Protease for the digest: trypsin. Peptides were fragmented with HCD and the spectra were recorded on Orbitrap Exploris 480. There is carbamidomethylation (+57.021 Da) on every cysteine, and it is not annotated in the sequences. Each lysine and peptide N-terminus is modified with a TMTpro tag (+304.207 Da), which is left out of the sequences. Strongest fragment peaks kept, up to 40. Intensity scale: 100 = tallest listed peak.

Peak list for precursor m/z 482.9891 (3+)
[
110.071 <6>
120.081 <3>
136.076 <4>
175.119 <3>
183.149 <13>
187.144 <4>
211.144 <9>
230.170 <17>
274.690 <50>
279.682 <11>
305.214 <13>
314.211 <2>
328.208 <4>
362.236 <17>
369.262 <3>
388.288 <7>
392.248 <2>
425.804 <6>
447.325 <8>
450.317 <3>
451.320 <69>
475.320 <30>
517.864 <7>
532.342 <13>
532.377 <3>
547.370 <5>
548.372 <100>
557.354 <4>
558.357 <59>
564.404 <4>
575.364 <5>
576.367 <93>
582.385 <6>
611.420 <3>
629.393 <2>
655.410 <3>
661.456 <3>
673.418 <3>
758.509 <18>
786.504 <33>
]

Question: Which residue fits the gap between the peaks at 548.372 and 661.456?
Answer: A residue mass of 113.084, that of leucine or isoleucine (L/I), matches the observed gap of 113.084.

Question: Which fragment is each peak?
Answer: [(451.320, "y1"), (548.372, "y2"), (274.690, "y2^2"), (661.456, "y3"), (362.236, "b1"), (475.320, "b2"), (576.367, "b3"), (673.418, "b4"), (786.504, "b5"), (558.357, "b3-H2O"), (655.410, "b4-H2O"), (447.325, "a2"), (758.509, "a5"), (183.149, "PL-CO internal"), (211.144, "PL internal"), (305.214, "whole tag")]

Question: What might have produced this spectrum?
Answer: {"GLTPLLPK": 0.99}

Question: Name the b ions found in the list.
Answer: b1, b2, b3, b4 and b5.

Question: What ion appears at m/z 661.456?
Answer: The ion y3 gives the peak at m/z 661.456; it corresponds to the last 3 residues (LPK), charge 1+.

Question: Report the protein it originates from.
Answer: Isoform 4 of Microtubule-associated protein 4 (MAP4, P27816-4), residues 379 to 386 (not unique: other genes encoding it, 1).

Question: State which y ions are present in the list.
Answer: y1, y2 and y3.